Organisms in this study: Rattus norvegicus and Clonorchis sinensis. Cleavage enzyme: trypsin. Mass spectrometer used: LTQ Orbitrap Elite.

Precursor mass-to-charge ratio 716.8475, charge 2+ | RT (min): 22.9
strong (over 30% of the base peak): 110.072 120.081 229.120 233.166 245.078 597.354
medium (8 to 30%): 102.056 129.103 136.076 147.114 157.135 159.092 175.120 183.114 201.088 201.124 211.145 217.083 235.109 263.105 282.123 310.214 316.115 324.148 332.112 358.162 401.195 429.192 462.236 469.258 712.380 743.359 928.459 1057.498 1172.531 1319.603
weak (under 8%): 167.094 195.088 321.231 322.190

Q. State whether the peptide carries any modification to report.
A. No reportable modification.

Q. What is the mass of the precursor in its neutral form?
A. Neutral mass: 1431.680 Da; formula: (m/z − 1.00728) × 2.

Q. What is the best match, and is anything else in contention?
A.
#1 LFDESEDKFFR (99%)

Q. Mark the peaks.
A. 120.08 = imm(F), 233.17 = a2, 597.35 = y4, 175.12 = y1, 928.46 = y7, 1172.53 = y9, 1057.50 = y8, 102.06 = imm(E), 712.38 = y5, 469.26 = y3, 1319.60 = y10, 332.11 = int DES, 322.19 = y2

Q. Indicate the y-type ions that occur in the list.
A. y1, y2, y3, y4, y5, y7, y8, y9 and y10.

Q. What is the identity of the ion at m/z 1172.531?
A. Ion y9 is the peak at m/z 1172.531: the last 9 residues (DESEDKFFR), charge 1+.

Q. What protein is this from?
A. Myoferlin (CSKR_201251, A0A8T1MNR8, Clonorchis sinensis), residues 804 to 814; number of other genes with the same peptide: 1.